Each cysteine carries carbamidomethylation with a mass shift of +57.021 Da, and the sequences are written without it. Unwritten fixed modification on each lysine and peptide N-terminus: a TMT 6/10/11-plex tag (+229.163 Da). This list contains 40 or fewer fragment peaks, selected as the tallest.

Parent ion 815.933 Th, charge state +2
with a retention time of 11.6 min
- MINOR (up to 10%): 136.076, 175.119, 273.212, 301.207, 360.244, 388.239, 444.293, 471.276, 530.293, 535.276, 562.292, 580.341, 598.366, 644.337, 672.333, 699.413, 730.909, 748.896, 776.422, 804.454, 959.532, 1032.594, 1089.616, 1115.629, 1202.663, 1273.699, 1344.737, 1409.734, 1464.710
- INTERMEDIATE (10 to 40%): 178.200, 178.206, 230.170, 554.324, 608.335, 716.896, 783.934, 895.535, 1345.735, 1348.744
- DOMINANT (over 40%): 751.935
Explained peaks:
- 895.535: y9-CH4SO
- 783.934: precursor-CH4SO^2
- 230.170: intact tag
- 608.335: b4-CH4SO
- 388.239: b2
- 471.276: b3-CH4SO
- 301.207: b1
- 1032.594: y10-CH4SO
- 175.119: y1
- 959.532: y9
- 360.244: a2
- 273.212: a1
- 672.333: b4
- 699.413: y7-CH4SO
- 535.276: b3
- 598.366: y6-CH4SO
- 644.337: a4
- 444.293: y4
- 804.454: b6-CH4SO
Top candidate: ASM(ox)HPVTAM(ox)LVGR (confidence 90%)
Mods: oxidation on M3 and oxidation on M9
Elemental formula: C66[13C]4H120N19[15N]O20S2
Theoretical neutral mass: 1629.8534 Da
Cleavages seen: 6 of 12
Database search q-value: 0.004
From protein: Leukotriene A-4 hydrolase (Lta4h, P24527)
Precursor neutral mass: 1629.851 Da
Residues whose order the peaks leave open: P5-M9, L10-G12

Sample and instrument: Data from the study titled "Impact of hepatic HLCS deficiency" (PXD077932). The analysed material came from Mus musculus. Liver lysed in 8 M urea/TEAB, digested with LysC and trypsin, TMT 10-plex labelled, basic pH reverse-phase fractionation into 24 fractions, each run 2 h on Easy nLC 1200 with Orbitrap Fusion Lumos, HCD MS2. Recorded for this sample: run type: fraction series; material: liver; genotype: Hlcs floxed; time: 24 h fasted; tmt mix: eGFP-injected control and iCre-injected Hlcs liver knockout; fraction: 1. Digestion was done with trypsin. Which instrument and fragmentation? Orbitrap Fusion Lumos and HCD.